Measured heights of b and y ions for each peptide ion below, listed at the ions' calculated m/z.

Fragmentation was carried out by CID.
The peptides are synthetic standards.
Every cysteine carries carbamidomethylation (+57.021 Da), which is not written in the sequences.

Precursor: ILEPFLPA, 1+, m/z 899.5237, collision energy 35
544.313 | 140 "y5"
600.339 | 80 "b5"
673.356 | 20 "y6"
713.423 | 1000 "b6"
810.476 | 20 "b7"

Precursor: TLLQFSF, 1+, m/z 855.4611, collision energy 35
253.118 | 10 "y2"
328.223 | 100 "b3"
400.187 | 70 "y3"
456.282 | 340 "b4"
528.245 | 280 "y4"
603.350 | 1000 "b5"
641.329 | 390 "y5"
690.382 | 830 "b6"

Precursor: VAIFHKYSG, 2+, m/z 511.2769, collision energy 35
163.071 | 30 "y2"
171.113 | 120 "b2"
227.618 | 20 "y4++"
284.197 | 140 "b3"
296.148 | 80 "y5++"
326.135 | 40 "y3"
348.713 | 60 "b6++"
369.682 | 150 "y6++"
426.224 | 1000 "y7++"
430.245 | 190 "b7++"
431.265 | 90 "b4"
454.230 | 320 "y4"
461.743 | 550 "y8++"
473.761 | 200 "b8++"
568.324 | 150 "b5"
591.289 | 530 "y5"
696.419 | 190 "b6"
738.357 | 760 "y6"
851.441 | 280 "y7"
859.482 | 100 "b7"
922.478 | 50 "y8"

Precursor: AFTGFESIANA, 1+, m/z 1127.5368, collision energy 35
475.251 | 61 "y5"
524.250 | 102 "b5"
604.294 | 82 "y6"
653.293 | 408 "b6"
740.325 | 184 "b7"
751.362 | 41 "y7"
808.384 | 204 "y8"
853.409 | 979 "b8"
909.431 | 286 "y9"
924.446 | 837 "b9"
1038.489 | 1000 "b10"
1056.500 | 82 "y10"

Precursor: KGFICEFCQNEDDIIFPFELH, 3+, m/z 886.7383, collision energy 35
269.161 | 21 "y2"
321.666 | 11 "y5++"
333.192 | 11 "b3"
368.178 | 11 "b6++"
395.200 | 21 "y6++"
398.203 | 21 "y3"
441.713 | 11 "b7++"
446.276 | 74 "b4"
451.742 | 11 "y7++"
508.284 | 21 "y8++"
545.272 | 53 "y4"
585.757 | 43 "b9++"
606.307 | 43 "b5"
623.311 | 43 "y10++"
642.325 | 575 "y5"
687.832 | 53 "y11++"
707.300 | 149 "b11++"
735.349 | 106 "b6"
744.854 | 74 "y12++"
764.813 | 128 "b12++"
789.393 | 1000 "y6"
808.883 | 85 "y13++"
822.327 | 553 "b13++"
878.869 | 21 "b14++"
902.477 | 702 "y7"
935.411 | 734 "b15++"
962.433 | 74 "y15++"
1008.945 | 458 "b16++"
1015.561 | 138 "y8"
1026.954 | 32 "y16++"
1042.448 | 128 "b8"
1057.472 | 32 "b17++"
1106.969 | 64 "y17++"
1130.588 | 117 "y9"
1163.511 | 32 "y18++"
1170.507 | 106 "b9"
1195.527 | 53 "b19++"
1237.046 | 32 "y19++"
1245.615 | 128 "y10"
1252.069 | 149 "b20++"
1265.556 | 64 "y20++"
1284.550 | 43 "b10"
1374.658 | 21 "y11"
1413.593 | 21 "b11"
1488.701 | 21 "y12"
1528.620 | 21 "b12"
1616.759 | 96 "y13"

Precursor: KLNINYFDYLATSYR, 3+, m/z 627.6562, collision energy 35
242.186 | 40 "b2"
263.635 | 30 "y4++"
299.153 | 20 "y5++"
338.182 | 210 "y2"
355.695 | 40 "y6++"
356.229 | 30 "b3"
373.713 | 30 "b6++"
425.214 | 380 "y3"
437.227 | 60 "y7++"
447.248 | 30 "b7++"
469.313 | 140 "b4"
494.740 | 20 "y8++"
504.761 | 70 "b8++"
526.262 | 740 "y4"
568.275 | 50 "y9++"
583.356 | 50 "b5"
586.293 | 410 "b9++"
597.299 | 1000 "y5"
642.835 | 460 "b10++"
649.806 | 20 "y10++"
678.353 | 640 "b11++"
706.828 | 40 "y11++"
710.383 | 170 "y6"
728.877 | 330 "b12++"
746.420 | 120 "b6"
763.370 | 180 "y12++"
772.393 | 120 "b13++"
820.391 | 30 "y13++"
853.925 | 40 "b14++"
873.446 | 30 "y7"
876.933 | 20 "y14++"
893.488 | 40 "b7"
988.473 | 30 "y8"
1008.515 | 160 "b8"
1171.578 | 250 "b9"
1284.662 | 20 "b10"